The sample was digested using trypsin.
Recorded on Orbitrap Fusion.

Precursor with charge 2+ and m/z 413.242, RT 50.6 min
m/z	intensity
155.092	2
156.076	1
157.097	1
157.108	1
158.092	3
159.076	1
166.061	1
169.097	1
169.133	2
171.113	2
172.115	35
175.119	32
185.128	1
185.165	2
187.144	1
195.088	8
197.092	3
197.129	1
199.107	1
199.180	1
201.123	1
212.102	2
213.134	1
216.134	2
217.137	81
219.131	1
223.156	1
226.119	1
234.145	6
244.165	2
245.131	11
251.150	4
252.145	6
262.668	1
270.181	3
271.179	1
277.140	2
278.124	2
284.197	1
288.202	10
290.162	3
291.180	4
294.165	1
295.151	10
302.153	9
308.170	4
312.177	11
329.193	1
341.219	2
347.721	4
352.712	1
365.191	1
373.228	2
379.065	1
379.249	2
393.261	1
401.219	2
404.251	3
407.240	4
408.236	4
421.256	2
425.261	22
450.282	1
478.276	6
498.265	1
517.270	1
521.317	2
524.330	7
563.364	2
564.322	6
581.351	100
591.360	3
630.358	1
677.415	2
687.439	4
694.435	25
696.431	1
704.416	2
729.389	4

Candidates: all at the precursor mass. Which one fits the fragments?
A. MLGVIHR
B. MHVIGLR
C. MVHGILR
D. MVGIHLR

A, that is, MLGVIHR.

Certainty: 0.99
Peak labels: 157.097 = int(GV), 157.108 = y1-H2O, 158.092 = y1-NH3, 171.113 = int(LG), 175.119 = y1, 217.137 = a2, 223.156 = int(IH-CO), 245.131 = b2, 251.150 = int(IH), 262.668 = y4++, 270.181 = int(LGV), 291.180 = y5++, 294.165 = y2-H2O, 295.151 = y2-NH3, 302.153 = b3, 312.177 = y2, 347.721 = y6++, 373.228 = a4, 401.219 = b4, 407.240 = int(GVIH), 408.236 = y3-NH3, 425.261 = y3, 524.330 = y4, 564.322 = y5-NH3, 581.351 = y5, 677.415 = y6-NH3, 694.435 = y6
Probable co-eluting peptide: HGLIGLSK [z=2] - 195.088 = b2, 234.145 = y2, 308.170 = b3, 404.251 = y4, 421.256 = b4, 478.276 = b5, 591.360 = b6, 687.439 = y7